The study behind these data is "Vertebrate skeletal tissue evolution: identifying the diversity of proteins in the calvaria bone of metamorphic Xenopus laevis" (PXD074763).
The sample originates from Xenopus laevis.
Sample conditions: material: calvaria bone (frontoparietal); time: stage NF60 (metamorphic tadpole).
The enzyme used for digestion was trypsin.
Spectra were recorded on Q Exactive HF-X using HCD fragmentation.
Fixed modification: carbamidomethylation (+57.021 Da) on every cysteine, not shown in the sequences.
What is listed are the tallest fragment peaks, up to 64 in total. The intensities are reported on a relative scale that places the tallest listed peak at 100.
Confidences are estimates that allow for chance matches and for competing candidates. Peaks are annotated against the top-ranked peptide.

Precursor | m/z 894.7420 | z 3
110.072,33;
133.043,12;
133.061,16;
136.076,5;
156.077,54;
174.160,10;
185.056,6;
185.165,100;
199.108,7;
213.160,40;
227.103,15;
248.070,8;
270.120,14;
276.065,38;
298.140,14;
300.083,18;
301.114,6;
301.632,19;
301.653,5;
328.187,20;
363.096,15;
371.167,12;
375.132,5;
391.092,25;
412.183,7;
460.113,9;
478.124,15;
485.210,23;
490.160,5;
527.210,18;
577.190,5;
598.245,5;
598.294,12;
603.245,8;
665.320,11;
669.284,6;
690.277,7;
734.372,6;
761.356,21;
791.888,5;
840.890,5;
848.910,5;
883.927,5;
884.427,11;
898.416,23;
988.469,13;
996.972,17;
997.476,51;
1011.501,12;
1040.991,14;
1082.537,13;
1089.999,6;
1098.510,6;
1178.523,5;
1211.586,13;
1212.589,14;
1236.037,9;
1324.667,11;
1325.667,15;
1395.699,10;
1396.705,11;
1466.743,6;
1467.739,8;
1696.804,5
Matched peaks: 156.08 = y1 +H, 270.12 = y2 +N, 371.17 = y3 +T, 485.21 = y4 +N, 598.29 = y5 +I, 761.36 = y6 +Y, 898.42 = y7 +H, 1011.50 = y8 +L, 1082.54 = y9 +A, 1211.59 = y10 +E, 1324.67 = y11 +L, 1395.70 = y12 +A, 1466.74 = y13 +A, 883.93 = y16^2+ +AND, 996.97 = y18^2+ +PE, 213.16 = b2 +IV, 328.19 = b3 +D, 603.25 = b5 +CD, 690.28 = b6 +S, 988.47 = y18-NH3^2+, 185.17 = a2, 199.11 = internal PE-CO, 227.10 = internal PE, 248.07 = internal DC-CO, 276.07 = internal DC, 298.14 = internal PEA, 301.11 = internal AND, 363.10 = internal CDS, 375.13 = internal VDC, 391.09 = internal DCD, 412.18 = internal PEAN, 478.12 = internal DCDS, 490.16 = internal VDCD, 527.21 = internal PEAND, 598.25 = internal PEANDA, 110.07 = imm. H, 133.04 = imm. C(cam), 136.08 = imm. Y, 884.43 = y16^2+ iso1, 1212.59 = y10 iso1, 1325.67 = y11 iso1, 1396.71 = y12 iso1, 1467.74 = y13 iso1
Possible identities:
* IVDCDSPEANDAALEALHYINTNH, confident, 99%
Modifications: only the fixed ones
Calculated monoisotopic mass: 2681.2028 Da
Mass error: +0.5 ppm
Share of listed intensity explained: 76%
Bond coverage: 18 of 23
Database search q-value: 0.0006
Observed mass: 2681.204 Da
Cleavage: one end was not made by the enzyme
Order not shown by the fragments: I1-V2, C4-D5, P7-E8, A9-D11